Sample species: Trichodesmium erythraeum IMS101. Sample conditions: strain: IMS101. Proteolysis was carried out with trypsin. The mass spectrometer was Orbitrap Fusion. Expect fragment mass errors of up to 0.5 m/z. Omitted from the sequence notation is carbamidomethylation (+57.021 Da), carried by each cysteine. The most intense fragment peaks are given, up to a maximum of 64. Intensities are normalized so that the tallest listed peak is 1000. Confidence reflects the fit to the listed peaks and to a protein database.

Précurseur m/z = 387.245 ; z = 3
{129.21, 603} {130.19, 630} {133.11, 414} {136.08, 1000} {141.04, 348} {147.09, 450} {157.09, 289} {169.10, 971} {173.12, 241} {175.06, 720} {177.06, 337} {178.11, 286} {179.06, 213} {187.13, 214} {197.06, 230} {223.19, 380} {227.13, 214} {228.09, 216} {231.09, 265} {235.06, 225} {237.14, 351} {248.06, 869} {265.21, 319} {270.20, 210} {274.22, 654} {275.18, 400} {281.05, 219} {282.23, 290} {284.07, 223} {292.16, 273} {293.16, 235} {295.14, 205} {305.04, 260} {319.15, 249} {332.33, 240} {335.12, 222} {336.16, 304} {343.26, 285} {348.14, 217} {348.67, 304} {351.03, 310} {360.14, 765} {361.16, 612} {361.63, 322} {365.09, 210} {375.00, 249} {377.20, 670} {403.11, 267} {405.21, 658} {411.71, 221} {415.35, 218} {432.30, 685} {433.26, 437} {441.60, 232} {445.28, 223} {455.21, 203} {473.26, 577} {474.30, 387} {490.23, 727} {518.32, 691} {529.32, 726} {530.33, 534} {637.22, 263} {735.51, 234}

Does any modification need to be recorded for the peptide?
The answer is no.

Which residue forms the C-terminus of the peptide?
Lysine (K).

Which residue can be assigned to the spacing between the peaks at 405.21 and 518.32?
Subtraction gives 113.11, which matches the residue mass of leucine or isoleucine (L/I) (113.08).

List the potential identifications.
1. GPHLLIPAITK 0.99

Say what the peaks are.
248.06 y2; 529.32 y5; 518.32 b5; 432.30 y4; 405.21 b4; 147.09 y1; 265.21 y5^2; 336.16 y9^3; 343.26 y3-H2O; 292.16 b3; 231.09 y2-NH3

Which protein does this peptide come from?
Glycosyl transferase, group 1 (Tery_3818, Q10Y12), residues 208 to 218.

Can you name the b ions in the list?
b3, b4 and b5.

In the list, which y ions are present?
y1, y2, y4, y5 and y9.